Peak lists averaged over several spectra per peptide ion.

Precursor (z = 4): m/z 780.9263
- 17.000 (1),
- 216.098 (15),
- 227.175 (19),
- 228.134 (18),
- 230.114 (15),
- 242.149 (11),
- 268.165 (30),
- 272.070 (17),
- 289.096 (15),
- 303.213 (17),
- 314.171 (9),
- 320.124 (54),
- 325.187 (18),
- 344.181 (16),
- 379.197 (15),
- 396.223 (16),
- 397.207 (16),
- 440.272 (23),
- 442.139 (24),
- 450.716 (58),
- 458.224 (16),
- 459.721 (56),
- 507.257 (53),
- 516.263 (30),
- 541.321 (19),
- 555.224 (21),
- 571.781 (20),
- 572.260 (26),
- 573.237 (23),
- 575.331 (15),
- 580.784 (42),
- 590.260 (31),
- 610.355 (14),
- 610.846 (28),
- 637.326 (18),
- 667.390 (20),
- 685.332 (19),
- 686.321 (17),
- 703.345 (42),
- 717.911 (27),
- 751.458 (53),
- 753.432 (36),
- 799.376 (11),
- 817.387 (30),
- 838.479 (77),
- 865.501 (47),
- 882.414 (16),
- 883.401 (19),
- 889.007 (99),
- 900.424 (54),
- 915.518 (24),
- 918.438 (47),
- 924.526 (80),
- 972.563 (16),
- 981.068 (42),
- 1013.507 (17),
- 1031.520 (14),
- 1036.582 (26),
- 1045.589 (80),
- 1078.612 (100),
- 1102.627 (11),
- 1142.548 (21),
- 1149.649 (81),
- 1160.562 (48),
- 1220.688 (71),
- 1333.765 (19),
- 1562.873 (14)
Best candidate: QC[Carbamidomethyl]STLLNTIELATLGATLAAGGVNPLTHKR, very strong
Monoisotopic mass: 3119.6761 Da
Intensity explained: 74%
Backbone bonds with an ion: 22 of 29
Protein: Glutaminase 1 (glsA1, P77454)
Fragment ions:
mz,ion
216.098,internal NT
227.175,internal LL
228.134,internal LN
230.114,internal GAT
242.149,internal LGA
272.070,b2-17
289.096,b2
303.213,y2
314.171,internal ELA
325.187,internal NPL
344.181,internal TIE
440.272,y3
458.224,internal NTIE
541.321,y4
573.237,b5-17
575.331,y11^2
590.260,b5
610.846,y12^2
667.390,y13^2
685.332,b6-18
686.321,b6-17
703.345,b6
717.911,y14^2
751.458,y6
753.432,y15^2
799.376,b7-18
817.387,b7
838.479,y17^2
865.501,y7
889.007,y18^2
900.424,b8-18
915.518,y19-18^2
918.438,b8
924.526,y19^2
972.563,y20-17^2
981.068,y20^2
1013.507,b9-18
1031.520,b9
1036.582,y21-18^2
1045.589,y21^2
1078.612,y10
1142.548,b10-18
1149.649,y11
1160.562,b10
1220.688,y12
1333.765,y13
1562.873,y16

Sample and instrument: Organism(s): Escherichia coli. Fragmentation mode: HCD.